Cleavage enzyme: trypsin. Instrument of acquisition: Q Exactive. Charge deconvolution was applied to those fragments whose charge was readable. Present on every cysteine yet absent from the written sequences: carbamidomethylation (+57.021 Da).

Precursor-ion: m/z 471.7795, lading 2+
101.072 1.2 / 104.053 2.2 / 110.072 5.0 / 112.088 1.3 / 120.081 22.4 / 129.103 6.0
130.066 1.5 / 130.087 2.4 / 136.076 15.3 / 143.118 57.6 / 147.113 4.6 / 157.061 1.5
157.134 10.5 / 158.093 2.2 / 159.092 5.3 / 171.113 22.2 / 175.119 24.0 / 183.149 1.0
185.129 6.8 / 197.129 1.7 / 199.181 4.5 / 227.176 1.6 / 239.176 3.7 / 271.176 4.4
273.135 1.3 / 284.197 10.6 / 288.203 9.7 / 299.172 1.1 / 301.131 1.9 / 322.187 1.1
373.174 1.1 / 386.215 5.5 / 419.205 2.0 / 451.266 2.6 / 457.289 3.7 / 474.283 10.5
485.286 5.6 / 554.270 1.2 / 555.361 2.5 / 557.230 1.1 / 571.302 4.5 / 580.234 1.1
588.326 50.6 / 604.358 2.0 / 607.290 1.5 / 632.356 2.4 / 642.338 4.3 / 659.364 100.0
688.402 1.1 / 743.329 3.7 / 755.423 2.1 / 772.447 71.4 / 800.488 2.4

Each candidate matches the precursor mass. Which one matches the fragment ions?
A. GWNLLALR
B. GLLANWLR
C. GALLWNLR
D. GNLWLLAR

The answer is GLLANWLR, option B. Ion types: b and y; matched: 2 for A, 8 for B, 3 for C and 1 for D.

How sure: 99%
Ions assigned:
112.088	Imm-R-NH3
143.118	a2
157.134	int LA-CO
158.093	y1-NH3
159.092	Imm-W
171.113	b2
175.119	y1
185.129	int LA
199.181	int LL-CO
227.176	int LL
271.176	y2-NH3
273.135	int NW-CO
284.197	b3
288.203	y2
299.172	int LAN
301.131	int NW
451.266	b5-H2O
474.283	y3
571.302	y4-NH3
588.326	y4
642.338	y5-NH3
659.364	y5
755.423	y6-NH3
772.447	y6